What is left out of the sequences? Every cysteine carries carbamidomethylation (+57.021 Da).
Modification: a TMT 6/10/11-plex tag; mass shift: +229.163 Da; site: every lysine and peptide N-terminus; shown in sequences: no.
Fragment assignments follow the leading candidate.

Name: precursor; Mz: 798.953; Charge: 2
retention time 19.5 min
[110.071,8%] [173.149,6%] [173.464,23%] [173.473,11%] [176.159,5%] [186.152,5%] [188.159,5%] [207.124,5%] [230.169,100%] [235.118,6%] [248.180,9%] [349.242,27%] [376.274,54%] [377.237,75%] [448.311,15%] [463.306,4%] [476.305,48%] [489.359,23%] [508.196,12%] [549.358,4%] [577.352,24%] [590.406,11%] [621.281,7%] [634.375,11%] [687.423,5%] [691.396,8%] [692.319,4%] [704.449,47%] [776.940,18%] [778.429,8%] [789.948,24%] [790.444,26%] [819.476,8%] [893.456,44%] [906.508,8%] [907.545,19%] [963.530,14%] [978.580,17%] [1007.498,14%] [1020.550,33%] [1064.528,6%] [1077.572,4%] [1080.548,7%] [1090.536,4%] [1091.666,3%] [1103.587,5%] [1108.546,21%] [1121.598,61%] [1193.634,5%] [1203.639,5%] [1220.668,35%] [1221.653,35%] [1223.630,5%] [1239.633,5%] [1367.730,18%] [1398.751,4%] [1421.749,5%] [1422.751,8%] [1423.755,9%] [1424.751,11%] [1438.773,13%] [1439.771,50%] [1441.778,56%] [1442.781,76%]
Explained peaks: 376.274: y1 +K, 489.359: y2 +L, 590.406: y3 +T, 704.449: y4 +N, 819.476: y5 +D, 906.508: y6 +S, 963.530: y7 +G, 1020.550: y8 +G, 1121.598: y9 +T, 1220.668: y10 +V, 377.237: b1 +F, 476.305: b2 +V, 577.352: b3 +T, 634.375: b4 +G, 691.396: b5 +G, 778.429: b6 +S, 893.456: b7 +D, 1007.498: b8 +N, 1108.546: b9 +T, 687.423: y4-17, 1103.587: y9-18, 1090.536: b9-18, 349.242: a1, 448.311: a2, 549.358: a3, 1080.548: a9, 789.948: parent-18(2+), 790.444: parent-17(2+), 230.169: tag ion
Match: FVTGGSDNTLK
Chance of being right: 99%
Modified residues: only the fixed ones
Chemical formula: C65[13C]8H119N15[15N]2O22
Matched intensity: 61%
Protein's organism: Chaetomium thermophilum

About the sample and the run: Origin (species): Thermochaetoides thermophila. Sample conditions: strain: CGMCC 3.17990; material: mycelium; medium: CCM medium; time: 3 days growth; temperature: 30, 50 and 55 °C mixed in one TMT set; fraction: 9. Peptides were produced with trypsin as the protease. Instrument = Q Exactive Plus; fragmentation = HCD.